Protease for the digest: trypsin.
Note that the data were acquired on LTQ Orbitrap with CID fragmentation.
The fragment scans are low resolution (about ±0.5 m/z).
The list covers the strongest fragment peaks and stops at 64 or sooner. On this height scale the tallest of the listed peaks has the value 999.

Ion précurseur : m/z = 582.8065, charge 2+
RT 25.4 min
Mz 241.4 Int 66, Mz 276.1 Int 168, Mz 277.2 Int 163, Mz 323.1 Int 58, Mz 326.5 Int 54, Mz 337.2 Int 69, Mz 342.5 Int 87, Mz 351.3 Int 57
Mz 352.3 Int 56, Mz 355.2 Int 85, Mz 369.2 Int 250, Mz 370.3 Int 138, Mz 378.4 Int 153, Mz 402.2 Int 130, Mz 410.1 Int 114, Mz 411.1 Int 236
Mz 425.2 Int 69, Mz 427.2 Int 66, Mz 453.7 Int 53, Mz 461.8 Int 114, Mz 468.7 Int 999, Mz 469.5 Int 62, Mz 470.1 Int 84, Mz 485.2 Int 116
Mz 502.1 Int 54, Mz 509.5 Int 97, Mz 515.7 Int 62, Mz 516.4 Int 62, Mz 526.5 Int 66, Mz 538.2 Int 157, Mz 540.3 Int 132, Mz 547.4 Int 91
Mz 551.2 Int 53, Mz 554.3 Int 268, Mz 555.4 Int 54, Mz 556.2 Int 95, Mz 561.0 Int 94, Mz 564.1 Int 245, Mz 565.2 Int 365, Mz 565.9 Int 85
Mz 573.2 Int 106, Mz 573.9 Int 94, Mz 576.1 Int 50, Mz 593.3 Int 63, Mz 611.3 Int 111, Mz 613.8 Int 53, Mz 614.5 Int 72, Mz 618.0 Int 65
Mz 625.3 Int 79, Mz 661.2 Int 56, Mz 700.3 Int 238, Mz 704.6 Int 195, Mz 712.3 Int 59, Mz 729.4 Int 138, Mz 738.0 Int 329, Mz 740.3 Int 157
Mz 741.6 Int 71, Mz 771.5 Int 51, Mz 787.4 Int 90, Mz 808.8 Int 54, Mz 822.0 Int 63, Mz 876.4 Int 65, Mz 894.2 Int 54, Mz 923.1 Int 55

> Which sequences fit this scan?
LDPVEALRHD 99%

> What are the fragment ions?
- 410.1: y3-NH3
- 425.2: b4
- 427.2: y3
- 468.7: y8++
- 540.3: y4
- 554.3: b5
- 555.4: b5 isotope
- 573.9: precursor-H2O++
- 593.3: y5-H2O
- 611.3: y5
- 625.3: b6
- 740.3: y6
- 876.4: b8-H2O

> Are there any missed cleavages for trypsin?
1, C-terminal to R8.

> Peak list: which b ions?
b4, b5 and b6.

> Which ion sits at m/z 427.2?
The peak at m/z 427.2 is the ion y3, which here means the last 3 residues (RHD), charge 1+.

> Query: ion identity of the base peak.
m/z 468.7 is labelled y8++, which refers to the last 8 residues (PVEALRHD), charge 2+.